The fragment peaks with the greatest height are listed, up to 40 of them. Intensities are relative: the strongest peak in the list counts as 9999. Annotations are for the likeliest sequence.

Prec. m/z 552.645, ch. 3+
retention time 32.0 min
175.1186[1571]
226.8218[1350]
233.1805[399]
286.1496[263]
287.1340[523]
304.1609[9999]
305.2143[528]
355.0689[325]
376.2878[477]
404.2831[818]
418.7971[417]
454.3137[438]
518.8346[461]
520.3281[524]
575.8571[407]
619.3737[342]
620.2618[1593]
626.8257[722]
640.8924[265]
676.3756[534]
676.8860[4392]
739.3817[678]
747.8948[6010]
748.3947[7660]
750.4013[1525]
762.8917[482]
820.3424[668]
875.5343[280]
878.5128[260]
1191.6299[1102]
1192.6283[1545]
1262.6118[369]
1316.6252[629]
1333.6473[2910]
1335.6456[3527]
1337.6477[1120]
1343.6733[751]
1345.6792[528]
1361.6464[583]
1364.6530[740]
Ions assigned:
  304.1609 y2
  676.8860 b8++
  620.2618 y6
  175.1186 y1
  404.2831 b1
  626.8257 y9++
  820.3424 y8
  305.2143 cleaved tag
  287.1340 y2-NH3
  376.2878 a1
  518.8346 b4++
  454.3137 b3++
  418.7971 b2++
  575.8571 b6++
  619.3737 b7++
  286.1496 y2-H2O
First choice: [+304.2071]-VK[+304.2071]AEGGSDER - 99%
Mods: a TMTpro tag on the N-terminus and a TMTpro tag on K2
Chemical formula: C57[13C]14H120N16[15N]4O24
Theoretical neutral mass: 1654.9135 Da
Share of listed intensity explained: 41%
Bonds covered: 8 of 9
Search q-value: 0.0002
Neutral mass: 1654.913 Da
Stretches of unproven order: none

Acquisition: The peptides result from digestion with trypsin. The experiment used Orbitrap Fusion Lumos as its mass spectrometer.